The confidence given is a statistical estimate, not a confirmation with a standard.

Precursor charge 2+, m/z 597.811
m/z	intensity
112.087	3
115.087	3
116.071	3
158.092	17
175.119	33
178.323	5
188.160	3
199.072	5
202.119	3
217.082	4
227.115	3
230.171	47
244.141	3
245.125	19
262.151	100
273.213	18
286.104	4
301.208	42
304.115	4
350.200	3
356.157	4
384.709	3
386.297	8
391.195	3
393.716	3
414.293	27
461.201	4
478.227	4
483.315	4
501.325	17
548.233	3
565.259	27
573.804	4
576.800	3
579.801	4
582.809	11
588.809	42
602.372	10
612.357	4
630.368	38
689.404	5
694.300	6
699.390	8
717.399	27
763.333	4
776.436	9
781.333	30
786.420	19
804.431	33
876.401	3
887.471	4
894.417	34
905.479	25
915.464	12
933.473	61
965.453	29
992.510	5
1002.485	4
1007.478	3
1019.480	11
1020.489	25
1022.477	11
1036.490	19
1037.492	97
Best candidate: EK[TMT6plex]ETSESR - 0.45; else [TMT6plex]-ALMNGSESR selected as M+1 - 0.25; else [TMT6plex]-PTTTSSSER - 0.10
Observed mass: 1193.607 Da
Fragment annotation, taking the likeliest candidate: 112.087 [imm R-NH3]; 158.092 [y1-NH3]; 175.119 [y1]; 199.072 [internal-SE-H2O]; 217.082 [internal-SE]; 230.171 [cleaved tag]; 244.141 [y2-H2O]; 245.125 [y2-NH3]; 262.151 [y2]; 286.104 [internal-SES-H2O]; 304.115 [internal-SES]; 350.200 [b4-H2O 2+]; 391.195 [y3]; 393.716 [b5-H2O 2+]; 461.201 [y4-NH3]; 478.227 [y4]; 588.809 [precursor-H2O 2+]; 689.404 [a4]; 699.390 [b4-H2O]; 717.399 [b4]; 776.436 [a5]; 786.420 [b5-H2O]; 804.431 [b5]; 905.479 [a6]; 915.464 [b6-H2O]; 933.473 [b6]

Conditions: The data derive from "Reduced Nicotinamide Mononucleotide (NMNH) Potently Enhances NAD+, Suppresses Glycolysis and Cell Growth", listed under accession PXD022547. The sample material stems from Homo sapiens. Conditions of this sample: material: cultured cells. The proteins underwent trypsin digestion. How were the spectra acquired? On Orbitrap Fusion Lumos, using HCD.